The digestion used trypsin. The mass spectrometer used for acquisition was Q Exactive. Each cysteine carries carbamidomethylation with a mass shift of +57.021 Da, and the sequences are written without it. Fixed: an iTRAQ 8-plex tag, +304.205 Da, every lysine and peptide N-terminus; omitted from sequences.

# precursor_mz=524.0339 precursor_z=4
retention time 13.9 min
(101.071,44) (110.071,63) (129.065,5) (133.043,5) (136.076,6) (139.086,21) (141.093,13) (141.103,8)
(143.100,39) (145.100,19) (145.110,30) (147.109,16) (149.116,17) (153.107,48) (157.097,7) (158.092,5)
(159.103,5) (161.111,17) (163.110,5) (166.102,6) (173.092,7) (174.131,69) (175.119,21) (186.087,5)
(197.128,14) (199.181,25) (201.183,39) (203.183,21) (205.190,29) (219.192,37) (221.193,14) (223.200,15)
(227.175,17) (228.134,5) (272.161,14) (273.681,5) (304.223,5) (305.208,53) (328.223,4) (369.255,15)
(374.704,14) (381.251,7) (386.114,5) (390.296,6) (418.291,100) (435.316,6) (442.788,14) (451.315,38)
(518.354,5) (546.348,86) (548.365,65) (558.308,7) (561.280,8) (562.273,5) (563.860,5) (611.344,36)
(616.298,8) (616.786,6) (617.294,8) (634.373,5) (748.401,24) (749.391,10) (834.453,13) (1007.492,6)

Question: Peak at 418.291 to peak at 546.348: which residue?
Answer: Delta = 128.057; match: glutamine (Q) (residue mass 128.059).

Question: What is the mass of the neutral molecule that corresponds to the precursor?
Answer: 2092.106 Da, obtained as 4 × (m/z − 1.00728).

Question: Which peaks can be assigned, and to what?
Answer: {"imm(Q)": 101.071, "imm(H)": 110.071, "imm(C(cam))": 133.043, "tag ion": 305.208, "y3²⁺": 374.704, "a1": 390.296, "b1": 418.291, "y1": 451.315, "a2": 518.354, "b2": 546.348, "y6²⁺": 561.280, "y2": 611.344, "y7-NH3²⁺": 616.786, "y3": 748.401, "y5": 1007.492}

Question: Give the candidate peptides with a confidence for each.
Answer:
  LQINAQNCVHCK - 0.99

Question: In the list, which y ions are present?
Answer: y1, y2, y3, y5 and y6.

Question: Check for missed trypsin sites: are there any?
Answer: The peptide contains none.

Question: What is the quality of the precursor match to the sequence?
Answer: From the calculated m/z, 524.0356, an error of -3.2 ppm follows.